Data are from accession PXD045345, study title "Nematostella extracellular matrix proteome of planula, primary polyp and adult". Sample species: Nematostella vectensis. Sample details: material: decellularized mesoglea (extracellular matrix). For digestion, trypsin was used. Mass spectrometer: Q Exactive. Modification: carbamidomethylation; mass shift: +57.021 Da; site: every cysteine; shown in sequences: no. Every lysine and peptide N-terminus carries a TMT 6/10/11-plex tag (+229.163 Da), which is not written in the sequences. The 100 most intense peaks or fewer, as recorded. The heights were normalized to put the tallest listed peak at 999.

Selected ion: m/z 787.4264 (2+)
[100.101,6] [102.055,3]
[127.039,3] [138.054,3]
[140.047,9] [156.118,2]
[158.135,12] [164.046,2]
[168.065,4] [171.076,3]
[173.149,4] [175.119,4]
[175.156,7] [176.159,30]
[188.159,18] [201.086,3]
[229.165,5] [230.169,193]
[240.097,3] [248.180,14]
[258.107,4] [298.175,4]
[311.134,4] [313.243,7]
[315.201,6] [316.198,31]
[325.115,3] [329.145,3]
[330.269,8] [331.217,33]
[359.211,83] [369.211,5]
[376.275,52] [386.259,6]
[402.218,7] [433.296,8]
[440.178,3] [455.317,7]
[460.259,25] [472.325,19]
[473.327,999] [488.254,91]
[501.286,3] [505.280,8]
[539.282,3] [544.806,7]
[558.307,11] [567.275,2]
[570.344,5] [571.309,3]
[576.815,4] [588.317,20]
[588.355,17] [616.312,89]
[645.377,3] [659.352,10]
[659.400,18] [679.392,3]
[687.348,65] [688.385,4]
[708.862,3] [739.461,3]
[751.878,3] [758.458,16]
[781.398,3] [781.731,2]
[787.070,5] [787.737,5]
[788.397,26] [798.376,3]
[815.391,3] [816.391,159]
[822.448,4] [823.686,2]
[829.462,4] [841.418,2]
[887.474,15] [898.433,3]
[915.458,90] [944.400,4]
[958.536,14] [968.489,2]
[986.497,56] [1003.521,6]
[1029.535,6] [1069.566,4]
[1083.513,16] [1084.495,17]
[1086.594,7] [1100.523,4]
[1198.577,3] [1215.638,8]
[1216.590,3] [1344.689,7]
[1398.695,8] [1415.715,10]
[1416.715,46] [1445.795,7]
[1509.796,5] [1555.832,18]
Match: EEQAEVADPK (99%)
Elemental formula: C62[13C]8H114N14[15N]2O24
Theoretical neutral mass: 1572.8401 Da
Precursor error: -1.2 ppm
Intensity explained: 82%
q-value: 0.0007
Precursor neutral mass: 1572.838 Da
Stretches of unproven order: none
Annotated peaks: 376.275 y1, 473.327 y2, 588.355 y3, 758.458 y5, 958.536 y7, 1086.594 y8, 1215.638 y9, 359.211 b1, 488.254 b2, 616.312 b3, 687.348 b4, 816.391 b5, 915.458 b6, 986.497 b7, 1198.577 b9, 455.317 y2-H2O, 570.344 y3-H2O, 1069.566 y8-NH3, 798.376 b5-H2O, 898.433 b6-NH3, 968.489 b7-H2O, 1083.513 b8-H2O, 1084.495 b8-NH3, 331.217 a1, 460.259 a2, 588.317 a3, 659.352 a4, 788.397 a5, 201.086 internal AE, 240.097 internal EQ-H2O, 258.107 internal EQ, 311.134 internal EQA-H2O, 329.145 internal EQA, 102.055 immonium E, 230.169 intact tag